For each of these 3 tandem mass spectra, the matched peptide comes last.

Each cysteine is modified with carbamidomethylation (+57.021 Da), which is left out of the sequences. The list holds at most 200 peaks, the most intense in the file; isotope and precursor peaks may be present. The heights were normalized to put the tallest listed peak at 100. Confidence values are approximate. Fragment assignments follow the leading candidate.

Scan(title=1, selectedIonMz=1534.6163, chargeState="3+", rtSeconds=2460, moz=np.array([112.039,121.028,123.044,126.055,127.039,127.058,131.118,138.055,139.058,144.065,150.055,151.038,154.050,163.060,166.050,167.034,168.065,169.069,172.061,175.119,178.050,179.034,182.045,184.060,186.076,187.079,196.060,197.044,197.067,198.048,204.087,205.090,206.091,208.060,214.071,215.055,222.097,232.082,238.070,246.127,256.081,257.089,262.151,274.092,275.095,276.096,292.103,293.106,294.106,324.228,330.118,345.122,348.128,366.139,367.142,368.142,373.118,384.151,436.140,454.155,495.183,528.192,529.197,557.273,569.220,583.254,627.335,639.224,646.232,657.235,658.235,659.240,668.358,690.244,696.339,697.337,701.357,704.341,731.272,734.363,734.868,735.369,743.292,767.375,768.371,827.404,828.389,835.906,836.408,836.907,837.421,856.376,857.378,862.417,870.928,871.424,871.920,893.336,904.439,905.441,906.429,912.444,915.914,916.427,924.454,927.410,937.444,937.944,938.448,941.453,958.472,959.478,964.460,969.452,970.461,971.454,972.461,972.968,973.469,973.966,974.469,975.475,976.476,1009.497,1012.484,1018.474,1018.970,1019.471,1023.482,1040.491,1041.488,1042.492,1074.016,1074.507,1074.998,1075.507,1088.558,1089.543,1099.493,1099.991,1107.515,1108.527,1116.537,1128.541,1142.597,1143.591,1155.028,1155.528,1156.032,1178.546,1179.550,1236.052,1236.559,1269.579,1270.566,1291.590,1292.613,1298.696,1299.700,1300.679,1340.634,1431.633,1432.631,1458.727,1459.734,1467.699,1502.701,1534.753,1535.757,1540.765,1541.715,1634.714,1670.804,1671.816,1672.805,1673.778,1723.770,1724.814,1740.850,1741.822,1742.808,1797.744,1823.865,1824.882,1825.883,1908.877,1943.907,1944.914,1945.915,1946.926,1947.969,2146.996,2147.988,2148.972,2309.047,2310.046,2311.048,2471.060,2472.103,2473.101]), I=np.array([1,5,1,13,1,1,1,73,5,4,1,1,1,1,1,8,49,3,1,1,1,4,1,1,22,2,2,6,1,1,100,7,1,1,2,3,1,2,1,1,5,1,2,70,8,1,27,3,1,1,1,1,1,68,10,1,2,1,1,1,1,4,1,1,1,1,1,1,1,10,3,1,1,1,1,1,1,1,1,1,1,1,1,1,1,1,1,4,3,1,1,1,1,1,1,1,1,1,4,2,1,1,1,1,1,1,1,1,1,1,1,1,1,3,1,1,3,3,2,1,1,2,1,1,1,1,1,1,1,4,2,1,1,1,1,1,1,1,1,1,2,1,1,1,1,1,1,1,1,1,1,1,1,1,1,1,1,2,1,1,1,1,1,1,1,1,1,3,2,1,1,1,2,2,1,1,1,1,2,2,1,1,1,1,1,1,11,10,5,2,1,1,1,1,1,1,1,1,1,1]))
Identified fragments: 262.15: y2 +SR, 646.23: b5, 856.38: b7 +PL, 969.45: b8 +L, 1040.49: b9 +A, 941.45: a8, 138.06: HexNAc fragment oxonium, 144.07: HexNAc fragment oxonium, 168.07: HexNAc-2H2O oxonium, 186.08: HexNAc-H2O oxonium, 204.09: HexNAc oxonium, 274.09: NeuAc-H2O oxonium, 292.10: NeuAc oxonium, 366.14: HexHexNAc oxonium, 528.19: Hex2HexNAc oxonium, 657.24: HexHexNAcNeuAc oxonium, 972.46: Y1++, 1740.85: Y0, 1943.91: Y1, 324.23: int(PLL), 373.12: int(CPD), 583.25: int(PDCPL), 696.34: int(PDCPLL), 139.06: HexNAc fragment oxonium isotope, 169.07: HexNAc-2H2O oxonium isotope, 187.08: HexNAc-H2O oxonium isotope, 205.09: HexNAc oxonium isotope, 206.09: HexNAc oxonium 2nd isotope, 275.10: NeuAc-H2O oxonium isotope, 276.10: NeuAc-H2O oxonium 2nd isotope, 293.11: NeuAc oxonium isotope, 294.11: NeuAc oxonium 2nd isotope, 367.14: HexHexNAc oxonium isotope, 368.14: HexHexNAc oxonium 2nd isotope, 529.20: Hex2HexNAc oxonium isotope, 658.24: HexHexNAcNeuAc oxonium isotope, 659.24: HexHexNAcNeuAc oxonium 2nd isotope, 697.34: int(PDCPLL) isotope, 857.38: b7 isotope, 970.46: b8 isotope, 972.97: Y1++ isotope, 973.47: Y1++ 2nd isotope, 973.97: Y1++ 3rd isotope, 1041.49: b9 isotope, 1042.49: b9 2nd isotope, 1944.91: Y1 isotope, 1945.92: Y1 2nd isotope, 1946.93: Y1 3rd isotope
Best hit: LCPDCPLLAPLN[Glycan:HexNAc5Hex6NeuAc3]DSR (90%)
Modified residues: an N-glycan of composition HexNAc5Hex6NeuAc3 on N12
Chemical formula: C182H297N29O103S2
Stretches of unproven order: L1-C5, P6-L7, P10-D13, S14-R15

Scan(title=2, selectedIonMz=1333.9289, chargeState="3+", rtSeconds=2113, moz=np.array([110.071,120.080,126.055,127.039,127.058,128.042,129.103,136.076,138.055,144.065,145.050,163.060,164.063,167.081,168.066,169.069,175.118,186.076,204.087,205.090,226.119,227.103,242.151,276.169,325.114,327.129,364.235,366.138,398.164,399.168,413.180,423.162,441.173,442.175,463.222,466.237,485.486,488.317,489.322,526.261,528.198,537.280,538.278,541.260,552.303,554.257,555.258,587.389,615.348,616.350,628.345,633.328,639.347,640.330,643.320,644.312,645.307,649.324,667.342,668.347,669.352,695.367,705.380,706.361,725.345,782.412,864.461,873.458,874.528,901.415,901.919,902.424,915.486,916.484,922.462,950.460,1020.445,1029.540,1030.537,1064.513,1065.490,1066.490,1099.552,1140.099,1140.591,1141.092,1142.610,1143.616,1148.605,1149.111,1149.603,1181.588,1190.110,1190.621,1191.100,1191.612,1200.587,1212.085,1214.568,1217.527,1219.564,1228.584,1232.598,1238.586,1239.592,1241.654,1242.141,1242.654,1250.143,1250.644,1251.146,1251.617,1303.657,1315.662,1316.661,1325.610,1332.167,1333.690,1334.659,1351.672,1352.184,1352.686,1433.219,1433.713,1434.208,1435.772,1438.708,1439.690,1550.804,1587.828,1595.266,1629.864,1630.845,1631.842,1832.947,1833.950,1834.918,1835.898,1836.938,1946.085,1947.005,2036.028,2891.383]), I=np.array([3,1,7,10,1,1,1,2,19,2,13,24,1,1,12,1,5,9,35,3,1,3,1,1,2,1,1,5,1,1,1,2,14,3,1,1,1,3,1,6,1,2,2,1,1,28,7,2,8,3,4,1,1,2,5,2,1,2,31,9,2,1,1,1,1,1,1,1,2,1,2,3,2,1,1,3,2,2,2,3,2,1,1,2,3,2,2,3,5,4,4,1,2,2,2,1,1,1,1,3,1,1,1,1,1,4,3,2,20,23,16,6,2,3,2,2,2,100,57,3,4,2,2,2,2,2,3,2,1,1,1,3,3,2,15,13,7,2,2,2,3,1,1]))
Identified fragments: 175.12: y1 +R, 488.32: y4 +SLI, 587.39: y5 +V, 874.53: y8 +SSL, 1629.86: y15, 441.17: b4, 554.26: b5 +I, 667.34: b6 +I, 950.46: b9 +PGE, 1064.51: b10 +N, 423.16: b4-H2O, 649.32: b6-H2O, 413.18: a4, 526.26: a5, 639.35: a6, 922.46: a9, 138.06: HexNAc fragment oxonium, 144.07: HexNAc fragment oxonium, 168.07: HexNAc-2H2O oxonium, 186.08: HexNAc-H2O oxonium, 204.09: HexNAc oxonium, 366.14: HexHexNAc oxonium, 528.20: Hex2HexNAc oxonium, 1148.61: Y0++, 1250.14: Y1++, 1351.67: Y2++, 364.24: int(HII), 398.16: int(PGEN), 110.07: immonium H, 120.08: immonium F, 169.07: HexNAc-2H2O oxonium isotope, 205.09: HexNAc oxonium isotope, 442.18: b4 isotope, 489.32: y4 isotope, 555.26: b5 isotope, 668.35: b6 isotope, 669.35: b6 2nd isotope, 1149.11: Y0++ isotope, 1250.64: Y1++ isotope, 1251.15: Y1++ 2nd isotope, 1352.18: Y2++ isotope, 1352.69: Y2++ 2nd isotope
Best hit: DSTHIIPGENPFN[Glycan:HexNAc2Hex8]SSLVSLIR as its M+1 isotope (90%)
Modified residues: an N-glycan of composition HexNAc2Hex8 on N13
Chemical formula: C165H268N30O83
Stretches of unproven order: D1-H4, P7-E9, P11-N13, S14-L16, S18-I20

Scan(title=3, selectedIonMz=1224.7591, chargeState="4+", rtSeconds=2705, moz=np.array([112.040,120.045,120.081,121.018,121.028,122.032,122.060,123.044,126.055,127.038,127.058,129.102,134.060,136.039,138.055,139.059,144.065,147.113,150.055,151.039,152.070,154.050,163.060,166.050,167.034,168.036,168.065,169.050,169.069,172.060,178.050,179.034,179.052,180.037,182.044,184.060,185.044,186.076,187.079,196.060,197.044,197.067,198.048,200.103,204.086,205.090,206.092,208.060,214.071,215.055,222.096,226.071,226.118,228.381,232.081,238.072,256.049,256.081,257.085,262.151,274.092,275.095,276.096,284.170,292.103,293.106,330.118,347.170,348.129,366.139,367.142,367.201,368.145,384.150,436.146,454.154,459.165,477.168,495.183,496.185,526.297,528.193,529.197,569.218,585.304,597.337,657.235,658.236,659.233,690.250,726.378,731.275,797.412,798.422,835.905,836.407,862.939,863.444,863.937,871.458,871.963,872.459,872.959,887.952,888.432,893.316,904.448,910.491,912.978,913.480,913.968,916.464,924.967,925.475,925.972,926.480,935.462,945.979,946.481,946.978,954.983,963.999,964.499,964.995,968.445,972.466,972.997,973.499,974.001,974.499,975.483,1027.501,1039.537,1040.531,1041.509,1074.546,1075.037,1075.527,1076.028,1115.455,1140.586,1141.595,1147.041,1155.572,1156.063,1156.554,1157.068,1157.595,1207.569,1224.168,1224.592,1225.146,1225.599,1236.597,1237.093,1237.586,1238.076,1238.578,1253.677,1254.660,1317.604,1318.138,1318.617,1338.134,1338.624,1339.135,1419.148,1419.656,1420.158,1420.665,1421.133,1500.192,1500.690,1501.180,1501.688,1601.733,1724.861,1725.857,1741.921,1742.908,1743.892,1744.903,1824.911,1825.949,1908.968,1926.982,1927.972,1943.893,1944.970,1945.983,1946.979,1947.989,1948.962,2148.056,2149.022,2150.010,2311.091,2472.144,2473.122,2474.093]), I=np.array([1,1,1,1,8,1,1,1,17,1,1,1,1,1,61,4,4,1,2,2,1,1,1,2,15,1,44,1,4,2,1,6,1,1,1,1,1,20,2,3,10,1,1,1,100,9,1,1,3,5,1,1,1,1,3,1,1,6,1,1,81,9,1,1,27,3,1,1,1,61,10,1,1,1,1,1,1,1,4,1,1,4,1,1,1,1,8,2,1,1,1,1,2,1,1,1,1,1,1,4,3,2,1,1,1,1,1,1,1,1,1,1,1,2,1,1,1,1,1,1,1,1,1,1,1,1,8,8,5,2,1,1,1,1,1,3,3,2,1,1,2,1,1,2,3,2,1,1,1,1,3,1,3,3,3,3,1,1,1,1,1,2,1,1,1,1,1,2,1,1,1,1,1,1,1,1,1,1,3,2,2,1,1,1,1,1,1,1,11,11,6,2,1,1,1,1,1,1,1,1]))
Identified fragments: 797.41: y7, 910.49: y8 +L, 1039.54: y9 +E, 1140.59: y10 +T, 129.10: y1-H2O, 138.06: HexNAc fragment oxonium, 144.07: HexNAc fragment oxonium, 168.07: HexNAc-2H2O oxonium, 186.08: HexNAc-H2O oxonium, 204.09: HexNAc oxonium, 274.09: NeuAc-H2O oxonium, 292.10: NeuAc oxonium, 366.14: HexHexNAc oxonium, 528.19: Hex2HexNAc oxonium, 657.24: HexHexNAcNeuAc oxonium, 871.46: Y0++, 973.00: Y1++, 1074.55: Y2++, 1155.57: Y3++, 1236.60: Y4++, 1317.60: Y5++, 1741.92: Y0, 1944.97: Y1, 139.06: HexNAc fragment oxonium isotope, 169.07: HexNAc-2H2O oxonium isotope, 187.08: HexNAc-H2O oxonium isotope, 205.09: HexNAc oxonium isotope, 206.09: HexNAc oxonium 2nd isotope, 275.10: NeuAc-H2O oxonium isotope, 276.10: NeuAc-H2O oxonium 2nd isotope, 293.11: NeuAc oxonium isotope, 367.14: HexHexNAc oxonium isotope, 368.15: HexHexNAc oxonium 2nd isotope, 529.20: Hex2HexNAc oxonium isotope, 658.24: HexHexNAcNeuAc oxonium isotope, 659.23: HexHexNAcNeuAc oxonium 2nd isotope, 798.42: y7 isotope, 871.96: Y0++ isotope, 872.46: Y0++ 2nd isotope, 872.96: Y0++ 3rd isotope, 973.50: Y1++ isotope, 974.00: Y1++ 2nd isotope, 974.50: Y1++ 3rd isotope, 1141.60: y10 isotope, 1237.09: Y4++ isotope, 1237.59: Y4++ 2nd isotope, 1945.98: Y1 isotope, 1946.98: Y1 2nd isotope, 1947.99: Y1 3rd isotope
Best hit: GLGFN[Glycan:HexNAc5Hex6NeuAc4]LTELAEAEIHK as its M+2 isotope (90%)
Modified residues: an N-glycan of composition HexNAc5Hex6NeuAc4 on N5
Chemical formula: C198H317N29O112
Stretches of unproven order: G1-L6, A10-K16

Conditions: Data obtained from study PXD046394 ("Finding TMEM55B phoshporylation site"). Species of origin: Homo sapiens. The study asks how the lysosomal protein TMEM55B responds to oxidative stress, including its interactors, phosphorylation and ubiquitination. GFP-tagged wild-type TMEM55B was pulled down from U2OS cells treated with or without sodium arsenite, and the bound proteins were identified by mass spectrometry. Digestion protease: trypsin. Fragmentation: HCD; instrument: Orbitrap Fusion Lumos.